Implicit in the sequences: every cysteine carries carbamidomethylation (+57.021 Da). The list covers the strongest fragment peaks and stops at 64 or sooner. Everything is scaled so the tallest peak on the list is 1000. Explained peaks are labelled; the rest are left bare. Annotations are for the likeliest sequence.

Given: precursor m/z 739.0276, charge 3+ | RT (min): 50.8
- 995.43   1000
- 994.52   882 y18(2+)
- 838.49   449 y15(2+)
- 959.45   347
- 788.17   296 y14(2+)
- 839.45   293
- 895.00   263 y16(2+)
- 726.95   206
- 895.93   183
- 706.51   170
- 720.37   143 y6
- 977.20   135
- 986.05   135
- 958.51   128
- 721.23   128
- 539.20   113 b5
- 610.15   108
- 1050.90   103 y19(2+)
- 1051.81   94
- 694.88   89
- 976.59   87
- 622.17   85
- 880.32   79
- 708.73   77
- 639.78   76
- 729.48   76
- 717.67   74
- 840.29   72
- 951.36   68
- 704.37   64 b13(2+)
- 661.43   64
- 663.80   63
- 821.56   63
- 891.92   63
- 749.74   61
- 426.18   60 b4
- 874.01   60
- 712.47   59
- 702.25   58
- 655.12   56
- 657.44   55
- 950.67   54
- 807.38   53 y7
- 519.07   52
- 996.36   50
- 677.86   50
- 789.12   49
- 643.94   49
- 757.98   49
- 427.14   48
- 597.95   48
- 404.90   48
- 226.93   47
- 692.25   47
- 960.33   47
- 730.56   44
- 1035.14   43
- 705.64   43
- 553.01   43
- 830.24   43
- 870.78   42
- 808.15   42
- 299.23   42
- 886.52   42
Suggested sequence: ILAQITGTEHLTESENDNTK isolated at M+1
ID confidence: about even, 55%
Lower-ranked matches: ILAQ[+0.9840]ITGTEHLTESENDNTK, less likely, 10%; ILAQITGTEHLTESEN[+0.9840]DNTK, less likely, 10%; ILAQITGTEHLTESENDN[+0.9840]TK, less likely, 5%; none of these, less likely, 20%

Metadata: The sample was digested using trypsin. Frag. method: CID. Fragments were measured at unit resolution, so match them within 0.5 m/z.